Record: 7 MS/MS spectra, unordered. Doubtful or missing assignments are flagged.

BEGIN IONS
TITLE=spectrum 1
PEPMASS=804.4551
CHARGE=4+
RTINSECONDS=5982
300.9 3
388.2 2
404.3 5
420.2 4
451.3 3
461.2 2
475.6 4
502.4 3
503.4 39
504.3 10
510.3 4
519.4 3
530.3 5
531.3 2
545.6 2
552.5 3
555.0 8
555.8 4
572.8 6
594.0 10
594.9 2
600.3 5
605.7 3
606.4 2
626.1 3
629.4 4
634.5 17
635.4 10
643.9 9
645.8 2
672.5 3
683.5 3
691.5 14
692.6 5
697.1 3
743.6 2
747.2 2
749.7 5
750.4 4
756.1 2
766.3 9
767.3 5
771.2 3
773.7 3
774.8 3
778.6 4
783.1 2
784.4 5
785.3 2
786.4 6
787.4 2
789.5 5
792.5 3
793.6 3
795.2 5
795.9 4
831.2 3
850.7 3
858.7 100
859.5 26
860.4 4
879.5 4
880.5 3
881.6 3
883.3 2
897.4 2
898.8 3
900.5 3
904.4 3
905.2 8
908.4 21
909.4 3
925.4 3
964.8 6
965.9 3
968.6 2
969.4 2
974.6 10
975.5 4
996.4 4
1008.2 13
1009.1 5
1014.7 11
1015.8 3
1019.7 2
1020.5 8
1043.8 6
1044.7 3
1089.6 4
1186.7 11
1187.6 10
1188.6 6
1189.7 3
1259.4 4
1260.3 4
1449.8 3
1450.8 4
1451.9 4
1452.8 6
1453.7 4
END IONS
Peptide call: [+304.2071]-VVPPPSSC[+57.0215]ASLVPK[+304.2071]PPPNHEQVLR as its M+1 isotope - probable; else [+304.2071]-VVPPPSSC[+57.0215]ASLVPK[+304.2071]PPPNHEQ[+0.9840]VLR - outside chance; else [+304.2071]-VVPPPSSC[+57.0215]ASLVPK[+304.2071]PPPN[+0.9840]HEQVLR - outside chance
The 1 Da shift has two readings: isotope or deamidation.
Observed mass: 3213.791 Da (M+1 peak)
Identified fragments (first sequence): y9 (1089.6) | y10 (1186.7) | y10²⁺ (594.0) | y12²⁺ (858.7) | y13²⁺ (908.4) | y15²⁺ (1008.2) | y16²⁺ (1043.8) | y20²⁺ (1259.4) | b1 (404.3) | b2 (503.4) | b6 (881.6) | b7 (968.6) | b14²⁺ (1014.7) | y8-H2O (974.6) | b2 isotope (504.3) | y10 isotope (1187.6)

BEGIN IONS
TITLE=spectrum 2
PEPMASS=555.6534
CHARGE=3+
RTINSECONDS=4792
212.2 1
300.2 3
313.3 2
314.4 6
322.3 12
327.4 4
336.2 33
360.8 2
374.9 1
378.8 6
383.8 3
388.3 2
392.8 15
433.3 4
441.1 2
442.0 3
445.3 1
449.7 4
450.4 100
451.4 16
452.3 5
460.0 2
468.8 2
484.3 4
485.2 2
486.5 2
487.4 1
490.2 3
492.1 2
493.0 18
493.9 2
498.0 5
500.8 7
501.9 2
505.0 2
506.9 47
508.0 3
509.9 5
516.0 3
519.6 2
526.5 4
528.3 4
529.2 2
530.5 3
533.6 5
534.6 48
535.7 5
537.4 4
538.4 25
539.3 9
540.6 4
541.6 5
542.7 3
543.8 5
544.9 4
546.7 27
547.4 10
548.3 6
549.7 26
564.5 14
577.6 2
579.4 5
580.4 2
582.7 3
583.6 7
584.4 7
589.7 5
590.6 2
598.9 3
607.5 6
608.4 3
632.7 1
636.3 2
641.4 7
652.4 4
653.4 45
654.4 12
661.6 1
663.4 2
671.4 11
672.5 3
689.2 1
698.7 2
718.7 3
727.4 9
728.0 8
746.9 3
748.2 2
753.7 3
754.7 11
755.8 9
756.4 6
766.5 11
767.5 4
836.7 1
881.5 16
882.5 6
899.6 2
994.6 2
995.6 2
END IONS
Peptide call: [+304.2071]-QTHIDIN[+0.9840]SK[+304.2071] - secure
Precursor mass error: -0.4 ppm
Observed mass: 1663.938 Da
Identified fragments: y1 (451.4) | y2 (538.4) | y3 (653.4) | y4 (766.5) | y5 (881.5) | b3 (671.4) | b3²⁺ (336.2) | b4²⁺ (392.8) | b5 (899.6) | b5²⁺ (450.4) | b6²⁺ (506.9) | b7²⁺ (564.5) | precursor-H2O³⁺ (549.7) | y1 isotope (452.3) | y2 isotope (539.3) | b3 isotope (672.5)

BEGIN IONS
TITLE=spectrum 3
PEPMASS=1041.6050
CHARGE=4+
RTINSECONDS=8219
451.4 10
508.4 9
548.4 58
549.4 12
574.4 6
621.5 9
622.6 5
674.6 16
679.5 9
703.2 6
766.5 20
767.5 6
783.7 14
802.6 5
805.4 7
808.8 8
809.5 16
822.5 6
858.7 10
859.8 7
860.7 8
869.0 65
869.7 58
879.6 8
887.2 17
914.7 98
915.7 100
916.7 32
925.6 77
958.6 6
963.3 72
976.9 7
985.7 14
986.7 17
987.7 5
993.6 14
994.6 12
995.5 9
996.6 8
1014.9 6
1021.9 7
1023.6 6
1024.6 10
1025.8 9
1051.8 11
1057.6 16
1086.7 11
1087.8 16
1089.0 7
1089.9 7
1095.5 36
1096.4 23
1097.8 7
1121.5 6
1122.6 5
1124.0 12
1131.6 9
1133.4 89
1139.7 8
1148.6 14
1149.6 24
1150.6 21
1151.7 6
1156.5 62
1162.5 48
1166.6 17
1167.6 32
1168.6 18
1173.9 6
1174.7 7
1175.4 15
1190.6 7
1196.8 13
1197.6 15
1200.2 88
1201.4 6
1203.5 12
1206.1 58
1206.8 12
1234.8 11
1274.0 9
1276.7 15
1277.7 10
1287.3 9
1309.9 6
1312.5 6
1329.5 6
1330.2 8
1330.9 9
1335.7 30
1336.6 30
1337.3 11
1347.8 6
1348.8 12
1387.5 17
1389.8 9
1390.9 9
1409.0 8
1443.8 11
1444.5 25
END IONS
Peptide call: [+304.2071]-GPDVK[+304.2071]LEGPDVSLK[+304.2071]GPGVDLPSVNLSMPK[+304.2071] as its M+1 isotope - probable
Observed mass: 4162.391 Da (M+1 peak)
Identified fragments: y1 (451.4) | y2 (548.4) | y3 (679.5) | y4 (766.5) | y6 (993.6) | y9 (1276.7) | y10 (1389.8) | y19²⁺ (1274.0) | b3 (574.4) | b7 (1347.8) | b7²⁺ (674.6) | b8²⁺ (703.2) | b11²⁺ (858.7) | b13²⁺ (958.6) | b14²⁺ (1174.7) | b14³⁺ (783.7) | b15²⁺ (1203.5) | b18²⁺ (1330.2) | b19²⁺ (1387.5) | b19³⁺ (925.6) | b20²⁺ (1443.8) | b20³⁺ (963.3) | b24³⁺ (1095.5) | b25³⁺ (1133.4) | b27³⁺ (1206.1) | y2 isotope (549.4) | y4 isotope (767.5) | y9 isotope (1277.7) | y10 isotope (1390.9)

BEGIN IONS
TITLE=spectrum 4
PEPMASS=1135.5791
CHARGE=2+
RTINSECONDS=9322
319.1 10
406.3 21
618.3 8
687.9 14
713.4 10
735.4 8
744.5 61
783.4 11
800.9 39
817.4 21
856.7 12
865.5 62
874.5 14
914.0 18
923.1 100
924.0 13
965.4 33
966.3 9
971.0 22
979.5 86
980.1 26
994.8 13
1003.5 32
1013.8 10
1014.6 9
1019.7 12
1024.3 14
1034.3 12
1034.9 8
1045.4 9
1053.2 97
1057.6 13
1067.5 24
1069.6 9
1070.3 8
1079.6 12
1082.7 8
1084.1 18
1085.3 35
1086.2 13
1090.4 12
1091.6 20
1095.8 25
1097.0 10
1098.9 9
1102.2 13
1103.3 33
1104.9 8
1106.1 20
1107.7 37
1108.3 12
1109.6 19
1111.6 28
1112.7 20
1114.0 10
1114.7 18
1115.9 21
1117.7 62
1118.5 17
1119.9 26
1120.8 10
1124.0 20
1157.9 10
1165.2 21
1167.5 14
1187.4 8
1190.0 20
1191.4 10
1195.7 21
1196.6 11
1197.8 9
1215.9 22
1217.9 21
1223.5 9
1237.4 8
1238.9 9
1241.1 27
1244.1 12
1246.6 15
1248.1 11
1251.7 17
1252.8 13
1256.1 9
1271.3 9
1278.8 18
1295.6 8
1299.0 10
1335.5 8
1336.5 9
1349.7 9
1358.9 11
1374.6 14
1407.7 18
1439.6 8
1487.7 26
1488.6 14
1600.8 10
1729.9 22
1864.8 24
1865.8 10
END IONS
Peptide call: [+304.2071]-TPEELEENQILEDIFF - probable
Precursor mass error: +4.8 ppm
Observed mass: 2269.144 Da
Identified fragments: y6 (783.4) | y15 (1864.8) | b1 (406.3) | b5 (874.5) | b6 (1003.5) | b8 (1246.6) | b9 (1374.6) | b10 (1487.7) | b11 (1600.8) | b12 (1729.9) | b10 isotope (1488.6) | y15 isotope (1865.8)

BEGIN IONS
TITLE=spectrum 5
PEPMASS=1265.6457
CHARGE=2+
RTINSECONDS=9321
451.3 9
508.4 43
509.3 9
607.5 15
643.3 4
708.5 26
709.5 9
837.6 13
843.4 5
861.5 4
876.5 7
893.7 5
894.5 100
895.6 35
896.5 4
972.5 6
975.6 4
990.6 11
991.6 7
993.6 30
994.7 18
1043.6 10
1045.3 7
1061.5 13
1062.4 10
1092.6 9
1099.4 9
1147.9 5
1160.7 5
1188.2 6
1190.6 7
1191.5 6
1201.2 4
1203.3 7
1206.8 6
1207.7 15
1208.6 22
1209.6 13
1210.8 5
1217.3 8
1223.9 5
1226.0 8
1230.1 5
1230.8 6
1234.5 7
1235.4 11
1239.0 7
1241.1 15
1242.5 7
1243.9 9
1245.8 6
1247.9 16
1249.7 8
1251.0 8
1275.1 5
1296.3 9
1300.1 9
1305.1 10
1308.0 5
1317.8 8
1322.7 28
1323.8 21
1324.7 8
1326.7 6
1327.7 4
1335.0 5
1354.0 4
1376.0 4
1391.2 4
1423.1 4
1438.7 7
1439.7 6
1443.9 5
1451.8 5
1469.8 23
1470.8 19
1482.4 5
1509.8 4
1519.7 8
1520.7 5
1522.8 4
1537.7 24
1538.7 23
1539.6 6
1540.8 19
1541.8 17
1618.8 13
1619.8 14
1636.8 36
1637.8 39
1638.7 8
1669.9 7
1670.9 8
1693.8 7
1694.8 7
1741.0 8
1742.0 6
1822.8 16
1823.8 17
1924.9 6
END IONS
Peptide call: DFIATLEAEAFDDVVGETVGK[+304.2071] - secure
Precursor mass error: -1.7 ppm
Observed mass: 2529.277 Da
Identified fragments: y1 (451.3) | y2 (508.4) | y3 (607.5) | y4 (708.5) | y5 (837.6) | y6 (894.5) | y7 (993.6) | y8 (1092.6) | y9 (1207.7) | y10 (1322.7) | y11 (1469.8) | y12 (1540.8) | y13 (1669.9) | y14 (1741.0) | b8 (861.5) | b9 (990.6) | b10 (1061.5) | b11 (1208.6) | b13 (1438.7) | b14 (1537.7) | b15 (1636.8) | b16 (1693.8) | b17 (1822.8) | y6-H2O (876.5) | y7-H2O (975.6) | y11-H2O (1451.8) | y12-H2O (1522.8) | b6-H2O (643.3) | b8-H2O (843.4) | b9-H2O (972.5) | b10-H2O (1043.6) | b14-H2O (1519.7) | b15-H2O (1618.8) | a14 (1509.8) | y2 isotope (509.3) | y4 isotope (709.5) | y6 isotope (895.6) | b9 isotope (991.6) | y7 isotope (994.7) | b10 isotope (1062.4) | b11 isotope (1209.6) | y10 isotope (1323.8) | b13 isotope (1439.7) | y11 isotope (1470.8) | b14-H2O isotope (1520.7) | b14 isotope (1538.7) | y12 isotope (1541.8) | b15-H2O isotope (1619.8) | b15 isotope (1637.8) | y13 isotope (1670.9) | b16 isotope (1694.8) | y14 isotope (1742.0) | b17 isotope (1823.8)

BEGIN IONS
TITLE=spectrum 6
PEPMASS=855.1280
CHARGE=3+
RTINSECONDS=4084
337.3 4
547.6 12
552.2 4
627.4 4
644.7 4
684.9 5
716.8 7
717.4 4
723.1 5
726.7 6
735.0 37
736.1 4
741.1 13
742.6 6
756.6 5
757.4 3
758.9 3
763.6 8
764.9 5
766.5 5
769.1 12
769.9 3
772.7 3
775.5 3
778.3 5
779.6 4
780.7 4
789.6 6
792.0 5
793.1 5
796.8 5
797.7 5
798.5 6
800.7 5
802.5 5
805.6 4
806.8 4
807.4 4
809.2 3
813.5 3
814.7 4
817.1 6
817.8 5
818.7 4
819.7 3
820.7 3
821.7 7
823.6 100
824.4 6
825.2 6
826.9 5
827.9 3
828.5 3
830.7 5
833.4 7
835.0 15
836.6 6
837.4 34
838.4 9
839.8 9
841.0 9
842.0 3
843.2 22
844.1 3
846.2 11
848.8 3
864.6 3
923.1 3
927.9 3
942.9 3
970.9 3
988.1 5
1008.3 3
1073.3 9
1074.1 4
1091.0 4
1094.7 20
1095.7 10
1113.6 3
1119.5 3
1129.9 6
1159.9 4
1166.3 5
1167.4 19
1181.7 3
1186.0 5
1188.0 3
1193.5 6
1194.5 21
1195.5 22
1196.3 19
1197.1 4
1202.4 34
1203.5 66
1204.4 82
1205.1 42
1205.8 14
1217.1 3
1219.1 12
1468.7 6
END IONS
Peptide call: [+304.2071]-LK[+304.2071]EDC[+57.0215]NNTENK[+304.2071]ER as its M+1 isotope - outside chance
Observed mass: 2562.362 Da (M+1 peak)
Identified fragments: y9 (1468.7) | y9²⁺ (735.0) | y12²⁺ (1073.3) | b4 (1094.7) | b6²⁺ (684.9) | y7 or b12²⁺ (1194.5) | b4 isotope (1095.7)

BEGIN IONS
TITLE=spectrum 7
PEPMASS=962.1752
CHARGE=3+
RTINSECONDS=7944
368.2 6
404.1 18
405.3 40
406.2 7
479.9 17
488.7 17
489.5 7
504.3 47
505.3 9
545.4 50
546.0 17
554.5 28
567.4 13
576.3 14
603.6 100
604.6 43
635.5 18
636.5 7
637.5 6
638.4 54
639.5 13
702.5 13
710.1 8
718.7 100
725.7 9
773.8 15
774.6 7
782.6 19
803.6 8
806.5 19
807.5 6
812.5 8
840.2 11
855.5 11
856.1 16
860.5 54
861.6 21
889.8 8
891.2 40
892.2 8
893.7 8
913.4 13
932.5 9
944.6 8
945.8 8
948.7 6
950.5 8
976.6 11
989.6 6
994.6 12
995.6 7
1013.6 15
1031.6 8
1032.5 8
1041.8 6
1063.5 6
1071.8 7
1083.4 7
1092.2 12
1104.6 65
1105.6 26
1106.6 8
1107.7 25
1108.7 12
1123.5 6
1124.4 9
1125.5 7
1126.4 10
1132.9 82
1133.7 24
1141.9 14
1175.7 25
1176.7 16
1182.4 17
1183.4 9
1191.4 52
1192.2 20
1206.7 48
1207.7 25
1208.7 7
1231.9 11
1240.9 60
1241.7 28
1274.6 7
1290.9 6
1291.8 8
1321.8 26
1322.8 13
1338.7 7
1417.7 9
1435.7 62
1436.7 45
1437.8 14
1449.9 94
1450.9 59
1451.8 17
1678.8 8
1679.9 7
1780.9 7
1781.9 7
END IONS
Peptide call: [+304.2071]-VYAPASTLVDQPYAN[+0.9840]EGTVVVTER - secure
Precursor mass error: +7.3 ppm
Observed mass: 2883.504 Da
Identified fragments: y3 (405.3) | y4 (504.3) | y6 (702.5) | y7 (803.6) | y8 (860.5) | y9 (989.6) | y10 (1104.6) | y11 (1175.7) | y12 (1338.7) | y13 (1435.7) | y13²⁺ (718.7) | y14²⁺ (782.6) | y15 (1678.8) | y15²⁺ (840.2) | y16²⁺ (889.8) | y21²⁺ (1124.4) | b2 (567.4) | b3 (638.4) | b4²⁺ (368.2) | b5 (806.5) | b6 (893.7) | b7 (994.6) | b8 (1107.7) | b8²⁺ (554.5) | b9 (1206.7) | b10 (1321.8) | b11 (1449.9) | b13²⁺ (855.5) | b14 (1780.9) | b14²⁺ (891.2) | b15²⁺ (948.7) | b17²⁺ (1041.8) | b18²⁺ (1092.2) | b19²⁺ (1141.9) | b20²⁺ (1191.4) | b21²⁺ (1240.9) | b7-H2O (976.6) | b19-H2O²⁺ (1132.9) | y3 isotope (406.2) | y4 isotope (505.3) | b3 isotope (639.5) | b5 isotope (807.5) | y8 isotope (861.6) | b7 isotope (995.6) | y10 isotope (1105.6) | b8 isotope (1108.7) | y11 isotope (1176.7) | b9 isotope (1207.7) | b10 isotope (1322.8) | y13 isotope (1436.7) | b11 isotope (1450.9) | y15 isotope (1679.9) | b14 isotope (1781.9)

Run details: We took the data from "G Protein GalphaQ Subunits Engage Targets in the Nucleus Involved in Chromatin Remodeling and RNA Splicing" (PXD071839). The sample derives from Homo sapiens. Sample conditions: strain: HEK293A; material: cells; extract: streptavidin pulldown of biotinylated proteins; multiplexed conditions: Galphaq(Q209L)-TurboID, Galphaq(wild type)-TurboID, TurboID-CaaX control. Protease for the digest: trypsin. Acquisition details: instrument Orbitrap Fusion, fragmentation CID. Fragments were measured at unit resolution, so match them within 0.5 m/z.